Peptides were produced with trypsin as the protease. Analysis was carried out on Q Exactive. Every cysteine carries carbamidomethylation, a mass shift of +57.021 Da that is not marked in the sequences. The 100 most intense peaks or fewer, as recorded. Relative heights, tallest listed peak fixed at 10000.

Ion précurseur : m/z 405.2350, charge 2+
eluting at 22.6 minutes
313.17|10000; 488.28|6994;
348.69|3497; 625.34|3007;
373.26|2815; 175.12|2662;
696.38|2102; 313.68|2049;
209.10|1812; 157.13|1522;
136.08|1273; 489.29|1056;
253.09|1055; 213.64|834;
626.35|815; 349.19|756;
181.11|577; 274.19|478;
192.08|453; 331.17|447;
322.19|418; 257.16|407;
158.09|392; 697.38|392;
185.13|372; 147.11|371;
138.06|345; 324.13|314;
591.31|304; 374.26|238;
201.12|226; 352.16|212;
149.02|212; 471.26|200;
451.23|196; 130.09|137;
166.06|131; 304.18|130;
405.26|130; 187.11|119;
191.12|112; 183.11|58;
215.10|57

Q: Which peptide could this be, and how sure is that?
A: IAHDVVR
Match probability: 0.99

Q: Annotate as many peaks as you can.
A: 157.13 is a2, 158.09 is y1-NH3, 175.12 is y1, 181.11 is internal-AH-CO, 185.13 is b2, 187.11 is internal-DV-CO, 209.10 is internal-AH, 215.10 is internal-DV, 253.09 is internal-HD, 257.16 is y2-NH3, 274.19 is y2, 304.18 is b3-H2O, 313.17 is y5^2, 313.68 is y5^2+i, 322.19 is b3, 324.13 is internal-AHD, 348.69 is y6^2, 349.19 is y6^2+i, 352.16 is internal-HDV, 373.26 is y3, 374.26 is y3+i, 451.23 is internal-HDVV, 471.26 is y4-NH3, 488.28 is y4, 489.29 is y4+i, 625.34 is y5, 626.35 is y5+i, 696.38 is y6, 697.38 is y6+i

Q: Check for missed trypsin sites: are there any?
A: Zero.

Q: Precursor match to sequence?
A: The theoretical m/z is 405.2350, which gives an error of -0.1 ppm.

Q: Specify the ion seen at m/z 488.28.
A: Assignment for m/z 488.28: y4, i.e. the last 4 residues (DVVR), charge 1+.

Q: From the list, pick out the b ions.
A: b2 and b3.